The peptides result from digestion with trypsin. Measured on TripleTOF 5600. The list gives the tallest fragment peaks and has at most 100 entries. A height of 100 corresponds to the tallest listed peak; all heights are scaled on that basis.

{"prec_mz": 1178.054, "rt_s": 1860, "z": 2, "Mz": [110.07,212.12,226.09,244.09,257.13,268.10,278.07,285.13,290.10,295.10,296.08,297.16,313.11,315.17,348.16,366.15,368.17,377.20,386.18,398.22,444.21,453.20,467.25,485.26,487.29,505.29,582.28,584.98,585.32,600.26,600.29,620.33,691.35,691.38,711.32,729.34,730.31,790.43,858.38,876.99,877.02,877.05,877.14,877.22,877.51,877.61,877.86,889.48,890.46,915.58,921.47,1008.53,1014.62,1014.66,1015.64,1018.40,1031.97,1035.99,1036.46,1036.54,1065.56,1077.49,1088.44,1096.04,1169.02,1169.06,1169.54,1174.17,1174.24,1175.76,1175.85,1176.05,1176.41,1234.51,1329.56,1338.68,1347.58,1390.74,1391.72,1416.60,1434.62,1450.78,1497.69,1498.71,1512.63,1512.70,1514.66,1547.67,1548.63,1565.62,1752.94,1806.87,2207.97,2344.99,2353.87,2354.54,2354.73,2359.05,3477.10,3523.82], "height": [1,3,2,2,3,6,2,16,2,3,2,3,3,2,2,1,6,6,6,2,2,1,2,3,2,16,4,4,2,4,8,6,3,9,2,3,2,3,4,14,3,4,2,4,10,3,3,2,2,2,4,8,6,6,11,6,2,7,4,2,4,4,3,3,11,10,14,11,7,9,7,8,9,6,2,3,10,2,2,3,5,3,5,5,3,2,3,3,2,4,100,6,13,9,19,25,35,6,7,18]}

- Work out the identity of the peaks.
  - 377.20: y(3)
- 505.29: y(4)
- 620.33: y(5)
- 691.38: y(6)
- 790.43: y(7)
- 921.47: y(8)
- 1497.69: y(13)
- 2207.97: y(19)
- 285.13: b(2)
- 386.18: b(3)
- 1018.40: b(8)
- 1565.62: b(13)
- 487.29: y(4)-H2O
- 368.17: b(3)-H2O
- 467.25: b(4)-H2O
- 711.32: b(6)-H2O
- 1329.56: b(11)-H2O
- 1416.60: b(12)-H2O
- 1169.02: prec-H2O 2+
- 110.07: imm H

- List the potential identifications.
  FHTVDEEC[Carbamidomethyl]SELSMVADKTEK
ID confidence: 0.99

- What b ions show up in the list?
  b2, b3, b8 and b13.

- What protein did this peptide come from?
  Major urinary protein 14 (Mup14, B8JI96), residues 45 to 64.

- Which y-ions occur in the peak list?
  y3, y4, y5, y6, y7, y8, y13 and y19.

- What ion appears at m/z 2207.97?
  The peak at m/z 2207.97 is assigned to y(19), which represents the last 19 residues (HTVDEECSELSMVADKTEK), charge 1+.